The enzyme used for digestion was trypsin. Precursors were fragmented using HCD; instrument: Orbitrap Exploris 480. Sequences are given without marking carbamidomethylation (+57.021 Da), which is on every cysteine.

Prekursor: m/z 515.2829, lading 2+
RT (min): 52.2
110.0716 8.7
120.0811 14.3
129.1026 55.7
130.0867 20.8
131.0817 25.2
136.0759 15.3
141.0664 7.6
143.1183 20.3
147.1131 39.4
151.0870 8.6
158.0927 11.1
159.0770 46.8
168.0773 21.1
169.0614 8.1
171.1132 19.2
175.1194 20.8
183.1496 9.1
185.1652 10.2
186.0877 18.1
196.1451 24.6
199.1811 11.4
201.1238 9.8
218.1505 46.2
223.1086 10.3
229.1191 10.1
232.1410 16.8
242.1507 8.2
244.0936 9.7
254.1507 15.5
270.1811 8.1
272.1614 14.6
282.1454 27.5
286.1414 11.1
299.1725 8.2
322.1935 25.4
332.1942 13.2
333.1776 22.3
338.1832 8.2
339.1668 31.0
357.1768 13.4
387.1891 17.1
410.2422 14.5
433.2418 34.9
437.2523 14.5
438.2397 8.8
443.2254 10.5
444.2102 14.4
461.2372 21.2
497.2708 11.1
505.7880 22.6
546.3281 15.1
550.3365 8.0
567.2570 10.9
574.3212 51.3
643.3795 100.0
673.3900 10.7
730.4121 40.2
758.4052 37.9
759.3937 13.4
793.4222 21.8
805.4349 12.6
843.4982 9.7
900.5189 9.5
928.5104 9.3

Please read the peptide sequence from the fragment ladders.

The precursor ion at m/z 515.2829 carries charge 2+, so its neutral mass is 1028.551 Da.

y series (read from the C-terminus; start 19.018, water plus a proton):
y1 147.1131: +128.0953 = K
y2 218.1505: +71.0374 = A
y3 332.1942: +114.0437 = N
y4 433.2418: +101.0476 = T
y5 546.3281: +113.0863 = L/I
y6 643.3795: +97.0514 = P
y7 758.4052: +115.0257 = D
y9 928.5104: +170.1052 = tentatively A + V, or G + L/I, order unknown
Subtract the last y ion from the whole peptide (MH+): 101.05 = T

b-ion series, N-terminus onward, starting at 1.007 (a proton):
b2 159.0770: +158.0697 = tentatively A + S, or G + T, order unknown
b3 272.1614: +113.0844 = L/I
b4 387.1891: +115.0277 = D

Joining the ladders at b 159.0770 and y 928.5104: 57.02 = G

Match = TGLDPITNAK, mass (calc.) = 1028.550 Da. Note that the steps do not separate L from I.

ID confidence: very high
Peaks accounted for:
* 643.3795 = y6
* 129.1026 = y1-H2O
* 159.0770 = b2
* 218.1505 = y2
* 147.1131 = y1
* 758.4052 = y7
* 433.2418 = y4
* 322.1935 = y6++
* 131.0817 = a2
* 130.0867 = y1-NH3
* 387.1891 = b4
* 254.1507 = b3-H2O
* 546.3281 = y5
* 272.1614 = b3
* 332.1942 = y3
* 286.1414 = internal-GLD
* 497.2708 = internal-PITNA
* 201.1238 = y2-NH3
* 928.5104 = y9
* 141.0664 = b2-H2O
Likely interfering peptide: QGLGVIQDAK/2 at m/z 514.79, with b2 186.0877, b3 299.1725, y3 333.1776, y4 461.2372, y5 574.3212, y6 673.3900, y7 730.4121, y8 843.4982, y9 900.5189